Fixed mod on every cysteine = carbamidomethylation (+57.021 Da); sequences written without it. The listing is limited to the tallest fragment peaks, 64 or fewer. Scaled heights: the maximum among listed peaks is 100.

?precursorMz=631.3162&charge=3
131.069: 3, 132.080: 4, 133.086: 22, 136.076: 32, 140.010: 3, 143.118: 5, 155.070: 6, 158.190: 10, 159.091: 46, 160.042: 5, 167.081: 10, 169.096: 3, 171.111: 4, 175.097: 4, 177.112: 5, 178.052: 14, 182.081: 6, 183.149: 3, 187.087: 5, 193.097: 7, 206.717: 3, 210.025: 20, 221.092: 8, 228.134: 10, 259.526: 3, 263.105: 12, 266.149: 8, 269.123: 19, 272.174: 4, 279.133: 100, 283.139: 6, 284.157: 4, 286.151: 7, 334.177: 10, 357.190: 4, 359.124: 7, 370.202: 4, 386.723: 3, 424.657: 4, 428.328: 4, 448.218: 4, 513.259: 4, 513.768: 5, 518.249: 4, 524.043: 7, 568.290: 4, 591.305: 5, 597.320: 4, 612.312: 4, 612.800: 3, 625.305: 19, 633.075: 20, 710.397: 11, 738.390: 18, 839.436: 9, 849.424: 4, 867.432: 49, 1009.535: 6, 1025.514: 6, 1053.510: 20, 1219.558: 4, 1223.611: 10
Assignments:
mz,ion
839.436,y7
1025.514,y8 +W
625.305,b6
738.390,b7 +L
867.432,b8 +E
1053.510,b9 +W
1223.611,b11 +IG
612.312,b11^2
849.424,b8-18
518.249,b9-18^2
710.397,a7
334.177,int. IGY
357.190,int. WIG
136.076,imm(Y)
159.091,imm(W)
Candidate: QSHGKSLEWIGYIYPN
Chance of being right: 60%
Other possibilities: none close
Precursor neutral mass: 1890.927 Da

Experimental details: Taxon: Mus musculus. Sample details: strain: C57BL/6J; material: testis; time: 8 weeks of age; extract: calmodulin immunoprecipitation eluate. Proteins were cut into peptides with trypsin. Instrument = Q Exactive HF. The software merged each recognised isotope cluster into one peak at charge 1.